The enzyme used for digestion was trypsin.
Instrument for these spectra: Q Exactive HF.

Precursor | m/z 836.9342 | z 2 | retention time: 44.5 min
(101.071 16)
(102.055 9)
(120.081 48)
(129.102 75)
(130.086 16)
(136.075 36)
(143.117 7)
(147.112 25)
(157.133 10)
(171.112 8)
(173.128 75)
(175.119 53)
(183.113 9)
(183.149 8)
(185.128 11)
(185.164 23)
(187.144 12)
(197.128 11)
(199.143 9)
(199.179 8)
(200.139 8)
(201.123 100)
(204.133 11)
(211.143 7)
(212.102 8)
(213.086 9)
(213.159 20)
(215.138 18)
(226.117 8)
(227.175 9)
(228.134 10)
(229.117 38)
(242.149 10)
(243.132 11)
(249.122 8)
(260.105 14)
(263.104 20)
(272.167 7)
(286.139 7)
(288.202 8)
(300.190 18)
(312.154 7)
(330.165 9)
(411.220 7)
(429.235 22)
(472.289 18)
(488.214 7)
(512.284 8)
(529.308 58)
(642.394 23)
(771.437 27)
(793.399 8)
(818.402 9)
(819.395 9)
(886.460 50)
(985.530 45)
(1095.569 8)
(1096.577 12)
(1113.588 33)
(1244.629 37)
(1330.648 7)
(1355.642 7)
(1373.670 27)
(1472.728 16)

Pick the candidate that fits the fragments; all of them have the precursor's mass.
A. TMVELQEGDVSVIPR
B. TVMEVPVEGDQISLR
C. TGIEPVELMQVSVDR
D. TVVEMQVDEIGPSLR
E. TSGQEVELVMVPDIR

Final answer: D, TVVEMQVDEIGPSLR.

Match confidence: 99%
What each peak is: b(2) 201.123 | a(2) 173.128 | y(5) 529.308 | y(1) 175.119 | y(8) 886.460 | y(9) 985.530 | internal-VE 229.117 | y(11) 1244.629 | y(10) 1113.588 | y(12) 1373.670 | y(7) 771.437 | y(6) 642.394 | b(4) 429.235 | b(3) 300.190 | y(4) 472.289 | internal-EI-CO 215.138 | immonium Q 101.071 | y(13) 1472.728 | internal-MQ 260.105 | internal-EI 243.132 | internal-QV 228.134 | immonium E 102.055 | internal-VV 199.143 | b(2)-H2O 183.113 | internal-QV-CO 200.139 | internal-IG 171.112 | y(2) 288.202 | y(10)-H2O 1095.569 | y(5)-NH3 512.284 | internal-VEMQ 488.214 | b(4)-H2O 411.220 | internal-IG-CO 143.117